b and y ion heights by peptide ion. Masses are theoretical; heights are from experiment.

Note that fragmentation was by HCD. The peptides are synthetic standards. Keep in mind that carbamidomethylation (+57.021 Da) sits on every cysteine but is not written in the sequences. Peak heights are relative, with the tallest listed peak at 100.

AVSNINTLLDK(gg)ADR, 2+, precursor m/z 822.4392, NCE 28
171.113/15% <b(2)>
175.119/10% <y(1)>
258.145/5% <b(3)>
290.146/7% <y(2)>
361.183/13% <y(3)>
372.188/19% <b(4)>
485.272/22% <b(5)>
580.307/4% <y(9)++>
599.315/4% <b(6)>
603.321/16% <y(4)>
636.849/6% <y(10)++>
693.870/7% <y(11)++>
700.362/6% <b(7)>
718.348/34% <y(5)>
735.383/2% <b(13)++>
737.386/31% <y(12)++>
786.921/2% <y(13)++>
813.446/19% <b(8)>
831.432/50% <y(6)>
926.531/3% <b(9)>
944.516/34% <y(7)>
1041.557/2% <b(10)>
1045.564/38% <y(8)>
1159.607/100% <y(9)>
1272.691/18% <y(10)>
1283.695/1% <b(11)>
1354.733/1% <b(12)>
1386.734/5% <y(11)>
1469.759/1% <b(13)>
1473.766/13% <y(12)>

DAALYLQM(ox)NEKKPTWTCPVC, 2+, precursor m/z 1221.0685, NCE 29
179.048/19% <y(1)>
187.071/13% <b(2)>
258.108/57% <b(3)>
371.193/43% <b(4)>
375.170/100% <y(3)>
534.256/35% <b(5)>
535.200/34% <y(4)>
636.248/10% <y(5)>
647.340/14% <b(6)>
775.398/14% <b(7)>
822.327/10% <y(6)>
897.902/13% <y(14)++>
954.444/20% <y(15)++>
1020.428/39% <y(8)>
1033.987/11% <b(17)++>
1035.976/14% <y(16)++>
1036.477/15% <b(9)>
1092.518/14% <y(17)++>
1128.036/13% <y(18)++>
1132.048/42% <b(19)++>
1148.523/24% <y(9)>
1163.555/9% <y(19)++>
1276.618/23% <y(10)>
1421.709/32% <b(12)>
1519.703/13% <y(12)>
1666.739/9% <y(13)>

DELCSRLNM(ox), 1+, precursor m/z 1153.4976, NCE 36
245.077/53% <b(2)>
280.096/13% <y(2)>
358.161/57% <b(3)>
393.180/10% <y(3)>
518.192/43% <b(4)>
761.325/100% <b(6)>
874.409/27% <b(7)>
909.428/23% <y(7)>
988.452/77% <b(8)>
1038.471/43% <y(8)>

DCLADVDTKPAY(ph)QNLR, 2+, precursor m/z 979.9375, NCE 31
175.119/9% <y(1)>
276.065/27% <b(2)>
389.149/23% <b(3)>
460.186/14% <b(4)>
575.213/18% <b(5)>
585.787/4% <y(9)++>
674.281/4% <b(6)>
692.835/4% <y(11)++>
750.348/10% <y(12)++>
773.334/4% <y(5)>
785.867/5% <y(13)++>
842.409/9% <y(14)++>
844.371/3% <y(6)>
922.424/5% <y(15)++>
941.424/100% <y(7)>
1018.451/3% <b(9)>
1069.519/11% <y(8)>
1170.567/21% <y(9)>
1285.594/21% <y(10)>
1384.662/4% <y(11)>
1499.689/4% <y(12)>

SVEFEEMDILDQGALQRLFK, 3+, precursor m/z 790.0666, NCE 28
147.113/10% <y(1)>
187.108/88% <b(2)>
294.181/7% <y(2)>
316.150/58% <b(3)>
407.265/2% <y(3)>
463.219/9% <b(4)>
466.787/2% <y(8)++>
530.817/21% <y(9)++>
563.366/3% <y(4)>
588.330/31% <y(10)++>
592.261/3% <b(5)>
644.872/37% <y(11)++>
691.425/2% <y(5)>
701.414/26% <y(12)++>
721.304/5% <b(6)>
758.928/51% <y(13)++>
804.509/2% <y(6)>
824.448/53% <y(14)++>
888.969/64% <y(15)++>
932.568/12% <y(8)>
953.491/62% <y(16)++>
1027.025/92% <y(17)++>
1060.626/47% <y(9)>
1091.546/100% <y(18)++>
1175.653/32% <y(10)>
1288.737/12% <y(11)>
1401.821/2% <y(12)>